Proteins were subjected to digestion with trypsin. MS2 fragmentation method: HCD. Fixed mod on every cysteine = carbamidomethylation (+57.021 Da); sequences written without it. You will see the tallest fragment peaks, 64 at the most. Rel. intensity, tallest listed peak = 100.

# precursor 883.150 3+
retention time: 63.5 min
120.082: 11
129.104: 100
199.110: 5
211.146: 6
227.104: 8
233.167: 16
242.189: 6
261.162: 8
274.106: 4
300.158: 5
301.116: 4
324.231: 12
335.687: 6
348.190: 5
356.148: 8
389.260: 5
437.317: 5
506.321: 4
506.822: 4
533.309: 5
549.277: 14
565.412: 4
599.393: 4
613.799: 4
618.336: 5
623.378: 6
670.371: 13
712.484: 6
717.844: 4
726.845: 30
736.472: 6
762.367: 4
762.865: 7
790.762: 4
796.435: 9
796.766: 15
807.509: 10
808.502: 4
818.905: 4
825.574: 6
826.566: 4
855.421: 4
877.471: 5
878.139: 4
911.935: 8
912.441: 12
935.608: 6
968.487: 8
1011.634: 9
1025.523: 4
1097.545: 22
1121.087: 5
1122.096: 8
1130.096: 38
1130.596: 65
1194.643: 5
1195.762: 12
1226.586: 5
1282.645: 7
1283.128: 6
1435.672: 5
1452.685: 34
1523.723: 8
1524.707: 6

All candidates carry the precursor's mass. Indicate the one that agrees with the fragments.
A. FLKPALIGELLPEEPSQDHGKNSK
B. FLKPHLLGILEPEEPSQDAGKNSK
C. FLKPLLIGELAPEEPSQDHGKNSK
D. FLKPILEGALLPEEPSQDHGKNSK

C

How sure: 99%
Peak identities: imm. F = 120.08 | y1-18 = 129.10 | int(PE-28) = 199.11 | int(PL) = 211.15 | int(PE) = 227.10 | a2 = 233.17 | int(LK) = 242.19 | b2 = 261.16 | int(IGE) = 300.16 | int(PLL) = 324.23 | y6^2+ = 335.69 | y3 = 348.19 | int(PEE) = 356.15 | b3 = 389.26 | int(PLLI) = 437.32 | b9^2+ = 506.32 | b9^2+ isotope = 506.82 | y5 = 533.31 | y10^2+ = 549.28 | b5 = 599.39 | y11^2+ = 613.80 | y6 = 670.37 | b6 = 712.48 | y13-18^2+ = 717.84 | y13^2+ = 726.85 | y14^2+ = 762.37 | y14^2+ isotope = 762.87 | y22^3+ = 796.44 | y22^3+ isotope = 796.77 | y15^2+ = 818.91 | b7 = 825.57 | p-17^3+ = 877.47 | y17^2+ = 911.94 | y17^2+ isotope = 912.44 | y18^2+ = 968.49 | b9 = 1011.63 | y10 = 1097.55 | y21-18^2+ = 1121.09 | y21^2+ = 1130.10 | y21^2+ isotope = 1130.60 | b11 = 1195.76 | y11 = 1226.59 | y13-17 = 1435.67 | y13 = 1452.69 | y14 = 1523.72